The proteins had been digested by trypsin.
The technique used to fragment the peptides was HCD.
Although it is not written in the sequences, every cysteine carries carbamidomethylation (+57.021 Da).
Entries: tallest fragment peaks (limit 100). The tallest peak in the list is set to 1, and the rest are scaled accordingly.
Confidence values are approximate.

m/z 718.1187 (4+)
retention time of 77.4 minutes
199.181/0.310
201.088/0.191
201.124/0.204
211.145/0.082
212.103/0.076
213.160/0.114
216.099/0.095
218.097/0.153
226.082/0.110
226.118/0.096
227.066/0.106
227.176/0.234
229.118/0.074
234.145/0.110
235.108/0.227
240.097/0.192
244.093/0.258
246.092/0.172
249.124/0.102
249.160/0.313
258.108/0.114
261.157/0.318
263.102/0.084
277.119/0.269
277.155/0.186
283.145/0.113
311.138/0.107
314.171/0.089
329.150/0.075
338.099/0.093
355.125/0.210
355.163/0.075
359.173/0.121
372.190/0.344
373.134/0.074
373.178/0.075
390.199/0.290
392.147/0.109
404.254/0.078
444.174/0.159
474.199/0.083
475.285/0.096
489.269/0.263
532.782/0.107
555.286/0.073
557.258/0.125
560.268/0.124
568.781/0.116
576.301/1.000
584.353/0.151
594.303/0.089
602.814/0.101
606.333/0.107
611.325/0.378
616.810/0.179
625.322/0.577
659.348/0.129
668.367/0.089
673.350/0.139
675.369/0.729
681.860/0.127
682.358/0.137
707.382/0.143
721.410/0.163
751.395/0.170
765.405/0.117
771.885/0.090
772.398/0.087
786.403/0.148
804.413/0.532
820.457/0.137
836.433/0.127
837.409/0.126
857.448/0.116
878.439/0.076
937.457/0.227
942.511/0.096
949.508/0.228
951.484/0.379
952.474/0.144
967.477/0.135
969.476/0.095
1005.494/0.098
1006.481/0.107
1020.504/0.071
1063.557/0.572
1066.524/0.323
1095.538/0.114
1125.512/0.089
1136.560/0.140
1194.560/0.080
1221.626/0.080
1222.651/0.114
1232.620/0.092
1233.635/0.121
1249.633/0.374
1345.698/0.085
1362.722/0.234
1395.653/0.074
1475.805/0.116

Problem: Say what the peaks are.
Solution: y2 = 261.157, y3 = 390.199, y4 = 489.269, y5 = 576.301, y6 = 675.369, y7 = 804.413, y8 = 951.484, y10 = 1194.560, b2 = 227.176, b5 = 606.333, b6 = 707.382, b8 = 949.508, b9 = 1063.557, b10 = 1249.633, b10 2+ = 625.322, b11 = 1362.722, b11 2+ = 681.860, b12 = 1475.805, y3-H2O = 372.190, y3-NH3 = 373.178, y7-H2O = 786.403, b10-NH3 = 1232.620, b10-NH3 2+ = 616.810, b11-NH3 = 1345.698, b11-NH3 2+ = 673.350, b13-NH3 2+ = 765.405, a2 = 199.181, internal AE = 201.088, internal EV-CO = 201.124, internal EN-CO = 216.099, internal EN-H2O = 226.082, internal EV = 229.118, internal DF-CO = 235.108, internal EQ-H2O = 240.097, internal EN = 244.093, internal FE-CO = 249.124, internal EQ = 258.108, internal DF = 263.102, internal FE = 277.119, internal LAE = 314.171, internal EQD-H2O = 355.125, internal EQD = 373.134, internal DFE = 392.147, internal AEQD = 444.174, b11 2+ 13C = 682.358

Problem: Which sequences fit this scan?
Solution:
- ILNQHTLENWLLAEQDFEVSVENK (0.99)

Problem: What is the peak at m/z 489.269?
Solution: The signal at m/z 489.269 is annotated y4: the last 4 residues (VENK), charge 1+.

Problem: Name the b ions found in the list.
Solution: b2, b5, b6, b8, b9, b10, b11 and b12.